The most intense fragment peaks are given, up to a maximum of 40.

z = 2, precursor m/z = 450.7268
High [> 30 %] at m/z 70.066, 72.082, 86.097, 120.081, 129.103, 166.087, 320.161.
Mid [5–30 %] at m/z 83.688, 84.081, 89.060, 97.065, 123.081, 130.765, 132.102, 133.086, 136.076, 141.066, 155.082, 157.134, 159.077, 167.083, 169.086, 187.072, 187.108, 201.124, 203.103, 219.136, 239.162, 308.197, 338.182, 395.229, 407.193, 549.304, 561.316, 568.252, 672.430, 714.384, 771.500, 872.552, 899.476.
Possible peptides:
1. GEPPLSPGF [very high, 98%]
PTMs: none | Elemental formula: C42H61N9O13 | Monoisotopic mass: 899.4389 Da | Mass error: +0.2 ppm | Matched intensity: 56% | Cleavages seen: 4 of 8 | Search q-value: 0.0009 | Protein match: Protein Bop (RTL10, Q7L3V2) | Residues: 356-364 | Organism: Homo sapiens | Neutral mass: 899.439 Da
Peak identities: y1 at 166.087; y3 at 320.161; y4 at 407.193; y7 at 714.384; b2 at 187.072; a2 at 159.077; internal-PG at 155.082; internal-LS at 201.124; internal-PPL at 308.197; internal-PPLS at 395.229; internal-PPLSPG at 549.304; imm P at 70.066; imm L/I at 86.097; imm F at 120.081

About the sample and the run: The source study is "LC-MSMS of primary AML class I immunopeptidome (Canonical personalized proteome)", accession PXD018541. Source species: Homo sapiens. Recorded for this sample: material: xenograft tumor from NSG mouse; clinical group: acute myeloid leukemia; extract: MHC class I peptides. Which protease was used? None; the peptides were measured undigested. What were the spectra measured on? Q Exactive HF.